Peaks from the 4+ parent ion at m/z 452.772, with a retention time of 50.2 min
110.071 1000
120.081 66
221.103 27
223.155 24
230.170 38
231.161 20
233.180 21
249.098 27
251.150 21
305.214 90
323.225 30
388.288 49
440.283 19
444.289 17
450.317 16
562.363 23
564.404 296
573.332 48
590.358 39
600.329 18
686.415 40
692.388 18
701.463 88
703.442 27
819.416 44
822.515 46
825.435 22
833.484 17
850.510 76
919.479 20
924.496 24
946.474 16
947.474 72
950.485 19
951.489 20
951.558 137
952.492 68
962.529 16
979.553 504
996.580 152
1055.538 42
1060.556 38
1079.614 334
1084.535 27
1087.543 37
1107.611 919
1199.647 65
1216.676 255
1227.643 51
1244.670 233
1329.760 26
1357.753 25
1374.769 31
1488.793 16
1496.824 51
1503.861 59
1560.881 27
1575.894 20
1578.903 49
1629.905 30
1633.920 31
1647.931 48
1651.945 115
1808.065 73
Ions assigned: y(2) +LK[TMTpro] 564.404, y(3) +H 701.463, b(1)++ +[TMTpro]-R 231.161, b(2) +E 590.358, b(3) +I 703.442, b(4) +F 850.510, b(5) +E 979.553, b(6) +Q 1107.611, b(7) +H 1244.670, b(8) +L 1357.753, b(2)-NH3 573.332, b(3)-NH3 686.415, b(4)-NH3 833.484, b(5)-NH3 962.529, b(7)-NH3 1227.643, a(2) 562.363, a(4) 822.515, a(5) 951.558, a(6) 1079.614, a(7) 1216.676, a(8) 1329.760, p 1808.065, int. HL-CO 223.155, int. HL 251.150, imm. H 110.071, imm. F 120.081, intact tag 305.214
Matches:
- [TMTpro]-REIFEQHLK[TMTpro] - 0.99
Molecular formula: C70[13C]14H136N18[15N]4O21
Calculated monoisotopic mass: 1807.0601 Da
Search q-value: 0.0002
Protein match: Mitochondrial inner membrane m-AAA protease component paraplegin (Spg7, Q7TT47)
Species: Rattus norvegicus

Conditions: Biological source: Rattus norvegicus. Protease used: trypsin. The instrument was Q Exactive HF.